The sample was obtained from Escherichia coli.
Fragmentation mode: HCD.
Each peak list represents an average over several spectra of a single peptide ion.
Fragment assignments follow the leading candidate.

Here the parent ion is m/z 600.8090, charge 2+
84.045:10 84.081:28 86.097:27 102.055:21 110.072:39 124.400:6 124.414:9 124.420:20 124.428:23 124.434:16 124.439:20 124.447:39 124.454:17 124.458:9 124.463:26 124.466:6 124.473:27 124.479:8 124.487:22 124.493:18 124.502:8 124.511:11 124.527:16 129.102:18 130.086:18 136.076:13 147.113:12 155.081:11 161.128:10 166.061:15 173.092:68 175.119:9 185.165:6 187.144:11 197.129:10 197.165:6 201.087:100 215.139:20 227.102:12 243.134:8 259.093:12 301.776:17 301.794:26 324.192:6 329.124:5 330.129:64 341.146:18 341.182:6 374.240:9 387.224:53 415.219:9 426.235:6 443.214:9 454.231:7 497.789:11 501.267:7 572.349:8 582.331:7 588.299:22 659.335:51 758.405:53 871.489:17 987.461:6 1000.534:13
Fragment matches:
Imm-E-H2O: 84.045
Imm-K-NH3: 84.081
Imm-L/I: 86.097
Imm-E: 102.055
y1-H2O: 129.102
y1-NH3: 130.086
y1: 147.113
a2: 173.092
b2: 201.087
int(EI-CO): 215.139
int(EI): 243.134
int(EE): 259.093
b3: 330.129
y3: 387.224
a4: 415.219
b4: 443.214
y4: 501.267
y5: 588.299
y6: 659.335
y7: 758.405
y8: 871.489
y9: 1000.534
Putative peptide: AEEIVASNPE(me)K
Confidence in the match: 0.99
Modifications: methylation on E10 | Bond coverage: 8 of 10 | Organism: Escherichia coli | Order not shown by the fragments: A1-E2, P9-E10